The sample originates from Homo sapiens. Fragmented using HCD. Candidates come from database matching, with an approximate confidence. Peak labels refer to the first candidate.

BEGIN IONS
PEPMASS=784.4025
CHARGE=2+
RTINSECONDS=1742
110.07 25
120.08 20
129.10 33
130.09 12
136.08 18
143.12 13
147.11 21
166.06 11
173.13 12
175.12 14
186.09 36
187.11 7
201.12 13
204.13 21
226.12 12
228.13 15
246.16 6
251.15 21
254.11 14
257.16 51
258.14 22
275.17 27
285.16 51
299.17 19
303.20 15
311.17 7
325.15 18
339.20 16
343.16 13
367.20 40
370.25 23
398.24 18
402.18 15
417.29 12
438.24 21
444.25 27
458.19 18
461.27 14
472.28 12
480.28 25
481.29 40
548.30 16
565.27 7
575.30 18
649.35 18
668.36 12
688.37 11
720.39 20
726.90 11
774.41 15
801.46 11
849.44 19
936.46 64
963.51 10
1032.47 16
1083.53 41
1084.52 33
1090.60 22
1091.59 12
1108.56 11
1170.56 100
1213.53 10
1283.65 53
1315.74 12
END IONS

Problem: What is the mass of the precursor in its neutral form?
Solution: With 1.00728 as the proton mass, (m/z − 1.00728) × 2 = 1566.790 Da.

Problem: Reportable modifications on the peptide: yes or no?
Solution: No, none to report.

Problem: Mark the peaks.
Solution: 147.11 y1 +K; 275.17 y2 +Q; 461.27 y4 +SV; 548.30 y5 +S; 649.35 y6 +T; 720.39 y7 +A; 849.44 y8 +E; 936.46 y9 +S; 1083.53 y10 +F; 1170.56 y11 +S; 1283.65 y12 +L; 186.09 b3 +GGA; 285.16 b4 +V; 398.24 b5 +L; 129.10 y1-H2O; 130.09 y1-NH3; 257.16 y2-H2O; 258.14 y2-NH3; 444.25 y4-NH3; 370.25 a5; 173.13 int. LS-CO; 187.11 int. SV; 201.12 int. LS; 228.13 int. VQ; 120.08 imm. F

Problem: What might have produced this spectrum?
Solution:
  GGAVLSFSEATSSVQK | 99%

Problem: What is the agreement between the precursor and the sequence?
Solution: Calculated m/z 784.4018 implies an error of +1.0 ppm.

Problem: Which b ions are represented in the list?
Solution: b3, b4 and b5.

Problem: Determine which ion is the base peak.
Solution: The peak at m/z 1170.56 belongs to y11, i.e. the last 11 residues (SFSEATSSVQK), charge 1+.